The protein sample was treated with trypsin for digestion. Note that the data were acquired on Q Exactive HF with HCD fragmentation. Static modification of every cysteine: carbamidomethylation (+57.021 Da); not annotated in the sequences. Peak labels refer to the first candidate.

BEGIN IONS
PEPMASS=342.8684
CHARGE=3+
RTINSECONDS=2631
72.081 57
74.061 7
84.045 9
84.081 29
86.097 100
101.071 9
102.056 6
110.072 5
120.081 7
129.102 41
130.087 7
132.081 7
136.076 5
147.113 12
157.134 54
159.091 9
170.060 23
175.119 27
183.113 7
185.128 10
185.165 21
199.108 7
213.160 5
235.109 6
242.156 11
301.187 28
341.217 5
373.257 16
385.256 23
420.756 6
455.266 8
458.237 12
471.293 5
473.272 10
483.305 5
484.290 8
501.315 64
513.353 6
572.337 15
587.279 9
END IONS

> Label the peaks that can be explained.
{"175.119": "y1 +R", "385.256": "y3 +PI", "513.353": "y4 +K", "420.756": "y7^2+ +NNV", "72.081": "imm. V", "84.081": "imm. K-17", "86.097": "imm. L/I", "159.091": "imm. W"}

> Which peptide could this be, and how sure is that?
WNNVKPIR
Certainty: confident
Runners-up: none

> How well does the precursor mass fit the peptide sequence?
Referenced to the computed m/z of 342.8663, the error is +6.1 ppm.

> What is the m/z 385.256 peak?
m/z 385.256, ion y3, the last 3 residues (PIR), charge 1+.